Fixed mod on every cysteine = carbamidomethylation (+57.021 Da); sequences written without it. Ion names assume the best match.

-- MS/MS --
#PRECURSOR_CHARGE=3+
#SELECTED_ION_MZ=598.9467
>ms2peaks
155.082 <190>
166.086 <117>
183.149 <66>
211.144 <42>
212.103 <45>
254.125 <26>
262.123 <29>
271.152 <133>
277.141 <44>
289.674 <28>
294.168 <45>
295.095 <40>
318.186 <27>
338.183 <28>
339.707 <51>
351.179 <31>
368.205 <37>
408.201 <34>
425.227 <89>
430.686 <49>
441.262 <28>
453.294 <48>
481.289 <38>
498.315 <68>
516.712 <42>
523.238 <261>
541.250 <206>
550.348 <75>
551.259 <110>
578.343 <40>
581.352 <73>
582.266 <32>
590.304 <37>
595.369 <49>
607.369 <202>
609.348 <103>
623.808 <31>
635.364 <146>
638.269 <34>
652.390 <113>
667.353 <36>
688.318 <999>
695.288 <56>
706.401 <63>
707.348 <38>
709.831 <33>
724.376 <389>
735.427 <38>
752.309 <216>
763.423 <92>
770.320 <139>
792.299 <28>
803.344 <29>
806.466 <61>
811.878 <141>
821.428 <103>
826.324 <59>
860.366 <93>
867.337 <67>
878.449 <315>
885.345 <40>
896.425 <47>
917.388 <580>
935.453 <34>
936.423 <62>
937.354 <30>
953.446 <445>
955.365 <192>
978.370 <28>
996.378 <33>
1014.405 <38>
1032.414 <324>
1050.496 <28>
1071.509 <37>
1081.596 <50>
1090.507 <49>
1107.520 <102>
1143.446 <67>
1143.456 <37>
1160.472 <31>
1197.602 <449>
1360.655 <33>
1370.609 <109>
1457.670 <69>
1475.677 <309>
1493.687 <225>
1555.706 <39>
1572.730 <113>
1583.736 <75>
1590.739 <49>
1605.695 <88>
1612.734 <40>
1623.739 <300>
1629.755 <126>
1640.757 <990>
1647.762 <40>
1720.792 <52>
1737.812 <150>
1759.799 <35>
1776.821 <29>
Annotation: 166.086 = y1 +F, 551.259 = y5, 688.318 = y6 +H, 803.344 = y7 +D, 860.366 = y8 +G, 430.686 = y8^2, 917.388 = y9 +G, 1032.414 = y10 +D, 516.712 = y10^2, 1160.472 = y11 +Q, 1370.609 = y13 +PL, 1583.736 = y15 +GR, 1640.757 = y16 +G, 1737.812 = y17 +P, 155.082 = b2 +GP, 212.103 = b3 +G, 425.227 = b5 +GR, 635.364 = b7 +PL, 318.186 = b7^2, 763.423 = b8 +Q, 878.449 = b9 +D, 1107.520 = b12 +GGD, 1629.755 = b17, 1014.405 = y10-18, 1143.446 = y11-17, 1623.739 = y16-17, 811.878 = y16-18^2, 1720.792 = y17-17, 408.201 = b5-17, 1612.734 = b17-17, 607.369 = a7, 735.427 = a8, 183.149 = int. PL-28, 211.144 = int. PL, 271.152 = int. GGR, 294.168 = int. HR, 368.205 = int. PGGR, 578.343 = int. PGGRPL
First choice: GPGGRPLQDGGDHRGGDF, 0.99
Matched intensity: 53% | Bond coverage: 12 of 17 | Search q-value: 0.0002 | Measured neutral mass: 1793.818 Da | Cleavage: one end was not made by the enzyme | Order taken from the database: G4-R5, P6-L7, R14-D17

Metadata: Organism of origin: Caenorhabditis elegans. The sample: strain: syp-4::ha(ie29); gfp::cosa-1(meIs8); genotype: HA-tagged SYP-4, GFP-tagged COSA-1; material: meiotic nuclei from germline; time: young adult (48 hours after L1); medium: peptone-enriched nematode growth medium with E. coli OP50; treatment: bait: anti-HA antibody (SYP-4::HA); extract: anti-HA immunoprecipitation, in-gel digestion. Enzyme used for proteolysis: chymotrypsin.